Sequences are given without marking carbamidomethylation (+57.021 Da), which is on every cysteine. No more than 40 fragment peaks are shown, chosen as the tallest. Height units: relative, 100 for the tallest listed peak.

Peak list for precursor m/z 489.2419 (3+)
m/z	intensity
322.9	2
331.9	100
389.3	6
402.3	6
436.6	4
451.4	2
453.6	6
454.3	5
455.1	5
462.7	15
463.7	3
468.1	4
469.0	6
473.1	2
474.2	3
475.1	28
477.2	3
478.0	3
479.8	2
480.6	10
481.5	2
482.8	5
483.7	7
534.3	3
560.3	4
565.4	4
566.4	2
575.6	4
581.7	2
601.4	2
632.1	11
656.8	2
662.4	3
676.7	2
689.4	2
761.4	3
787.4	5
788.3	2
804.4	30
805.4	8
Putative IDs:
  [Carbamyl]-CLKDEDPYVRK | 0.90
Modifications: carbamylation on the N-terminus; Chemical formula: C62H100N18O21S; Bonds covered: 6 of 10; Observed mass: 1464.704 Da; Stretches of unproven order: L2-D4, V9-K11
Peak annotations:
331.9 y5^2
389.3 y6^2
402.3 y3
560.3 b4
565.4 y4
566.4 y4+i
632.1 y10^2
662.4 y5
689.4 b5
804.4 b6
805.4 b6+i

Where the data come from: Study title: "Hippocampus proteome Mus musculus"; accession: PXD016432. The sample comes from Mus musculus. Digest: trypsin. Acquired on Orbitrap Fusion ETD with CID. Fragment tolerance: 0.5 m/z.